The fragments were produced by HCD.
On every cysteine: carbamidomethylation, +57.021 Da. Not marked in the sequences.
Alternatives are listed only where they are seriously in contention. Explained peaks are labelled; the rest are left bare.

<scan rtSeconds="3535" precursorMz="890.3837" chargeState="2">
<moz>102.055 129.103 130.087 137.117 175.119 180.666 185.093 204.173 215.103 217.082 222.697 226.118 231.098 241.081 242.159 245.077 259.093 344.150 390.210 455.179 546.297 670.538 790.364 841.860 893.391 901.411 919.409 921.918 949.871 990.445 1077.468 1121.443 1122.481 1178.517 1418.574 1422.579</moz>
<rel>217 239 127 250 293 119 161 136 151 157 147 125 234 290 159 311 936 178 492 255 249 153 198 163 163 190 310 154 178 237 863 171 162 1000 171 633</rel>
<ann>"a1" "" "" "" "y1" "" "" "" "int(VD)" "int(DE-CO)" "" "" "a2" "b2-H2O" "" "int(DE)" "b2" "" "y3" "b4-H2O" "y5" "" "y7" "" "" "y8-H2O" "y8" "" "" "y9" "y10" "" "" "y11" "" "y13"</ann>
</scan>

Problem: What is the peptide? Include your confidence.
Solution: EEVDETSAEDEGVSQR
P(correct): 99%

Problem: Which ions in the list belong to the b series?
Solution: b2.

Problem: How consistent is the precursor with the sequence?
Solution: Compared with the calculated m/z (890.3794), the error amounts to +4.8 ppm.

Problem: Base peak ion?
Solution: The ion y11 accounts for m/z 1178.517: the last 11 residues (TSAEDEGVSQR), charge 1+.